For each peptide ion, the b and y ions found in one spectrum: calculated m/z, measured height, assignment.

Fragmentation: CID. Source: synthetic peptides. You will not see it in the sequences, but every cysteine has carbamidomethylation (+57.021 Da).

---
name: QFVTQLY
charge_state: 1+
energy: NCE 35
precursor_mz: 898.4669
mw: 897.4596
mz: [375.203, 423.224, 476.250, 524.271, 604.309, 623.340, 717.393]
i: [60, 20, 70, 120, 200, 50, 1000]
annotation: ["b3", "y3", "b4", "y4", "b5", "y5", "b6"]

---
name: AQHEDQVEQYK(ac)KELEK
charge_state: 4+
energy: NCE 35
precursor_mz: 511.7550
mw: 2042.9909
mz: [200.103, 291.119, 323.692, 337.162, 355.149, 369.873, 389.239, 404.683, 408.745, 412.887, 445.910, 466.204, 466.881, 469.204, 488.596, 490.277, 518.282, 526.939, 533.233, 552.594, 554.306, 581.231, 614.765, 615.639, 618.827, 633.302, 646.377, 658.325, 668.361, 699.818, 709.290, 732.391, 789.904, 808.358, 828.387, 884.929]
i: [20, 150, 70, 80, 180, 10, 30, 150, 50, 40, 190, 50, 40, 70, 60, 110, 20, 20, 20, 20, 180, 90, 20, 220, 970, 10, 150, 40, 1000, 30, 260, 110, 20, 50, 30, 10]
annotation: ["b2", "b5 2+", "y5 2+", "b3", "b6 2+", "y8 3+", "y3", "b7 2+", "y6 2+", "y9 3+", "y10 3+", "b4", "b11 3+", "b8 2+", "y11 3+", "y7 2+", "y4", "y12 3+", "b9 2+", "b13 3+", "y8 2+", "b5", "b10 2+", "y14 3+", "y9 2+", "b15 3+", "y5", "y15 3+", "y10 2+", "b11 2+", "b6", "y11 2+", "y12 2+", "b7", "b13 2+", "b14 2+"]

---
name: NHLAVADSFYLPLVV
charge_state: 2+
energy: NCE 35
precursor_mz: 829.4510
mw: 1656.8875
mz: [427.292, 535.299, 540.376, 559.767, 606.336, 616.309, 664.835, 703.439, 721.363, 770.912, 772.430, 808.395, 937.539, 955.463, 1118.526, 1123.603, 1231.611, 1441.747]
i: [240, 20, 60, 10, 20, 40, 150, 30, 230, 1000, 30, 20, 30, 40, 140, 10, 630, 30]
annotation: ["y4", "b5", "y5", "b10 2+", "b6", "b11 2+", "b12 2+", "y6", "b7", "b14 2+", "y14 2+", "b8", "y8", "b9", "b10", "y10", "b11", "b13"]

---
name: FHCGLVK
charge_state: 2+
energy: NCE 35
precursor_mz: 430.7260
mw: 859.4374
mz: [147.113, 246.181, 285.135, 357.192, 416.287, 445.165, 576.317, 615.271, 713.376, 714.339]
i: [70, 40, 710, 790, 80, 50, 1000, 90, 60, 280]
annotation: ["y1", "y2", "b2", "y6 2+", "y4", "b3", "y5", "b5", "y6", "b6"]